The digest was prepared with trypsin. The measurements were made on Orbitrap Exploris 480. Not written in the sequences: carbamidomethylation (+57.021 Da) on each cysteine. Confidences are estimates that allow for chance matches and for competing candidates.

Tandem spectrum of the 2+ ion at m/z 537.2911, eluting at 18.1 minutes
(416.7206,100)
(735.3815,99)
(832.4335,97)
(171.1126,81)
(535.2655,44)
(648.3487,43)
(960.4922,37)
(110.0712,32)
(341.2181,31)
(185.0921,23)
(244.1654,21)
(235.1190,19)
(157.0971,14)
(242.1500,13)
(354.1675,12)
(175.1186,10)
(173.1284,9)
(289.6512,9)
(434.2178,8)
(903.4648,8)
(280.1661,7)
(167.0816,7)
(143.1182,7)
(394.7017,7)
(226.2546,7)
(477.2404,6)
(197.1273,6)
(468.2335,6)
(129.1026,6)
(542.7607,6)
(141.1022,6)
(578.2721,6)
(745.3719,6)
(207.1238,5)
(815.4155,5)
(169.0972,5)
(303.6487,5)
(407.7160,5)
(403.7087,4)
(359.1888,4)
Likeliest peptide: LGAPSITCVR
Certainty: 0.99
Modifications: only the fixed ones; Formula: C45H80N14O14S; Cleavages seen: 8 of 9; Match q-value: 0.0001; Stretches of unproven order: C8-V9
Fragment annotation: internal-AP-CO 141.1022 | a(2) 143.1182 | internal-PS-CO 157.0971 | internal-PS-H2O 167.0816 | internal-AP 169.0972 | b(2) 171.1126 | y(1) 175.1186 | internal-PS 185.0921 | b(3) 242.1500 | y(6)-H2O 2+ 359.1888 | y(7)-H2O 2+ 407.7160 | y(7) 2+ 416.7206 | y(3) 434.2178 | y(4) 535.2655 | y(5) 648.3487 | y(6) 735.3815 | y(7) 832.4335 | y(8) 903.4648 | y(9) 960.4922